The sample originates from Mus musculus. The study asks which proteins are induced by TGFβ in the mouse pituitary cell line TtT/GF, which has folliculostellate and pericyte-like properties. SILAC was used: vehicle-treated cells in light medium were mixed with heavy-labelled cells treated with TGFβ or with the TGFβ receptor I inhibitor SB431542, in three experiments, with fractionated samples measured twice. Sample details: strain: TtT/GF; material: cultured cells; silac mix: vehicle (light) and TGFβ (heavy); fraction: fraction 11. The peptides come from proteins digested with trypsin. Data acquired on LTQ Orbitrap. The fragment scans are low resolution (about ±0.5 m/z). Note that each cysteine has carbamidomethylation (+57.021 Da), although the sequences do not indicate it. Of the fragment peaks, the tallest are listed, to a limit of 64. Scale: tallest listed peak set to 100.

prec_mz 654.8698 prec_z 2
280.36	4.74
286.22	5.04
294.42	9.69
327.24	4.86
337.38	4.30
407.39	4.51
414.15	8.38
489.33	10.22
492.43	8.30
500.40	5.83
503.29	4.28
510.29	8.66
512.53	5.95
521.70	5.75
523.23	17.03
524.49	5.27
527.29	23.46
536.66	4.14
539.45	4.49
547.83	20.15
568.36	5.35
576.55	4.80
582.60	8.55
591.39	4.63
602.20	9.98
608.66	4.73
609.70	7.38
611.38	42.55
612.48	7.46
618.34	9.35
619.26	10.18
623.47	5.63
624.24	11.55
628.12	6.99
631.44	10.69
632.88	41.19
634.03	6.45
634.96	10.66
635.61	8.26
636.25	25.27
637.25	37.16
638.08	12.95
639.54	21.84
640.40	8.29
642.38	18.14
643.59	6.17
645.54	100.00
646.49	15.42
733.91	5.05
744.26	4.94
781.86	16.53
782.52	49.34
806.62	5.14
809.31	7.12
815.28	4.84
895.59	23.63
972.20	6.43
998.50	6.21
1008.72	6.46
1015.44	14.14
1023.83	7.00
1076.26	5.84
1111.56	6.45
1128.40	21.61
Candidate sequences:
* DVAQIFNNILR[Label:13C(6)] - 99%
Mods: a heavy SILAC label on R11; Chemical formula: C52[13C]6H95N17O17; Intensity explained: 40%; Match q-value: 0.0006; Organism: Mus musculus; Residues whose order the peaks leave open: D1-V2
Fragment matches: 645.54 is precursor-H2O 2+, 782.52 is y6, 895.59 is y7, 527.29 is b5, 1128.40 is b10, 547.83 is y9 2+, 1015.44 is b9, 294.42 is y2, 618.34 is y5-NH3, 510.29 is b5-NH3, 414.15 is b4, 635.61 is y5, 1111.56 is b10-NH3, 998.50 is b9-NH3, 512.53 is y8 2+, 286.22 is b3, 407.39 is y3